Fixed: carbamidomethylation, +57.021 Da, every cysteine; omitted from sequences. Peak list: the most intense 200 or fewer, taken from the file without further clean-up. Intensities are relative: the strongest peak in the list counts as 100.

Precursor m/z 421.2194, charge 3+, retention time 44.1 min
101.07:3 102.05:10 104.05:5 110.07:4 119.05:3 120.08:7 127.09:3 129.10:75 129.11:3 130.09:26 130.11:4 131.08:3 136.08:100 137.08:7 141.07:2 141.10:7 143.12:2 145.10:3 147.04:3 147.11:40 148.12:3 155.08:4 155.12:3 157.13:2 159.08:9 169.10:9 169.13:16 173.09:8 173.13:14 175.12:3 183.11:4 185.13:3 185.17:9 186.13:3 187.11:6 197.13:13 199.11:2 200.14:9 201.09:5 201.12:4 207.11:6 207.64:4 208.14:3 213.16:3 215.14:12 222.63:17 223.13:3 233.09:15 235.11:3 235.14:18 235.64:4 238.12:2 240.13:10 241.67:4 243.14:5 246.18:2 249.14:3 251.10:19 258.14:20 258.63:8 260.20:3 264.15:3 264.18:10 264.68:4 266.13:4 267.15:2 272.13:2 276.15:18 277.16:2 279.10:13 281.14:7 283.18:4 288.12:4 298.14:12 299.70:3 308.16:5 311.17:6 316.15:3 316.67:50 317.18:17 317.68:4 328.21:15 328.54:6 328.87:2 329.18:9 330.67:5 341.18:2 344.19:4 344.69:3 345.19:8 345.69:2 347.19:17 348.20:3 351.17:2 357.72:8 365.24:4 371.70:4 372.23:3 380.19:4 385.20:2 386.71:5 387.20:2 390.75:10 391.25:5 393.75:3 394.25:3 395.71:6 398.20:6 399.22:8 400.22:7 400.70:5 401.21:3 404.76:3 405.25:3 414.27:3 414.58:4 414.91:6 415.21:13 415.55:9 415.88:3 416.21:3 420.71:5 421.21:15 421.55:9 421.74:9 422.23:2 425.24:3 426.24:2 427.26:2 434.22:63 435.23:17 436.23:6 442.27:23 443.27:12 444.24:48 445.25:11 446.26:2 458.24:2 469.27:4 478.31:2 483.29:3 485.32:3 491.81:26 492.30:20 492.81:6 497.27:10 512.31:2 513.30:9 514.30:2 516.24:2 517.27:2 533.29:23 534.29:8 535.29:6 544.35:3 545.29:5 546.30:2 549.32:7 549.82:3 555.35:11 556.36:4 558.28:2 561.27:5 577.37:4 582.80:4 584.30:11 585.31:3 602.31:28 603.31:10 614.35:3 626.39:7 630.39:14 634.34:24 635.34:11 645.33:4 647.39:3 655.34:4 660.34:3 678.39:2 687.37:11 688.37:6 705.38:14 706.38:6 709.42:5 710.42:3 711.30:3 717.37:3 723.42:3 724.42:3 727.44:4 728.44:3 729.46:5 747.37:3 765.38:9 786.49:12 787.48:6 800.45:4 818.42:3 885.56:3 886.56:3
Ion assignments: 136.08 immonium Y, 129.10 y1-18, 444.24 y4, 147.11 y1, 602.31 y6, 130.09 y1-17, 258.14 y2-18, 276.15 y2, 347.19 y3, 222.63 y4(2+), 415.21 precursor-18(3+), 298.14 internal-PAE, 584.30 y6-18, 445.25 y4 13C, 240.13 b5-18(2+), 497.27 b5, 102.05 immonium E, 603.31 y6 13C, 415.55 precursor-18(3+) 13C, 329.18 y3-18, 765.38 y7, 137.08 immonium Y 13C, 400.22 internal-GKDV, 398.20 b4, 545.29 y5, 330.67 b6(2+), 400.70 b8-18(2+), 469.27 a5, 380.19 b4-18, 283.18 b3, 130.11 y1-18 13C, 582.80 y11(2+), 155.08 b2, 348.20 y3 13C, 249.14 b5(2+), 585.31 y6-18 13C, 416.21 precursor-18(3+) 13C3, 660.34 b6, 223.13 y4(2+) 13C, 148.12 y1 13C, 415.88 precursor-18(3+) 13C2, 127.09 a2, 747.37 y7-18, 458.24 b9(2+), 546.30 y5 13C, 277.16 y2 13C
Possible sequences:
1. PGKDVYGTPAEK, confident
Modifications: none; Formula: C56H88N14O19; Mass error: +1.1 ppm; Share of listed intensity explained: 36%; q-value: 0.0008; Order not fixed by the main ion series: none

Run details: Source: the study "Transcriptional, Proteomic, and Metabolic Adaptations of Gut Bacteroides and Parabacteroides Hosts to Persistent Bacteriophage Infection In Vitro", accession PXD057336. Digest: trypsin. The instrument was Orbitrap Exploris 480, and the fragmentation method was HCD.